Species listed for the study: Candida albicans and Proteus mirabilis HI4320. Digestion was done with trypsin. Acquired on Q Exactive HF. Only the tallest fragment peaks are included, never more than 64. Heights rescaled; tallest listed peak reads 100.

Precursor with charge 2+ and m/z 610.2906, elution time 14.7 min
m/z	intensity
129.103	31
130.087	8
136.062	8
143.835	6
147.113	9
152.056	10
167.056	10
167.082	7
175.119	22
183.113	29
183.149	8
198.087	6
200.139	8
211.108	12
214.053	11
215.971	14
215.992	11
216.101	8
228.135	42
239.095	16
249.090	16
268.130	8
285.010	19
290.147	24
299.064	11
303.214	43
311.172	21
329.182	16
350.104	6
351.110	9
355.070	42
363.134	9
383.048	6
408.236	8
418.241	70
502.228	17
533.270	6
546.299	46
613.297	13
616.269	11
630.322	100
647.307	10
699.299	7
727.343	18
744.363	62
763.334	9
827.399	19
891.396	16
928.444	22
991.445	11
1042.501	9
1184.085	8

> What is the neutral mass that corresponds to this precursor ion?
The value is 1218.567 Da, the product of (m/z − 1.00728) and 2.

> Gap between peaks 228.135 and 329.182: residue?
The difference is 101.047, which corresponds to threonine (T), residue mass 101.048.

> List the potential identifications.
LNTM(+15.99)NPDDRK [99%]

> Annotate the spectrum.
129.103 -> y1-H2O, 130.087 -> y1-NH3, 147.113 -> y1, 200.139 -> a2, 211.108 -> b2-NH3, 228.135 -> b2, 249.090 -> int TM(+15.99), 303.214 -> y2, 311.172 -> b3-H2O, 329.182 -> b3, 363.134 -> int NTM(+15.99), 418.241 -> y3, 533.270 -> y4, 613.297 -> y5-NH3, 630.322 -> y5, 727.343 -> y6-NH3, 744.363 -> y6, 827.399 -> y7-CH4SO, 891.396 -> y7, 928.444 -> y8-CH4SO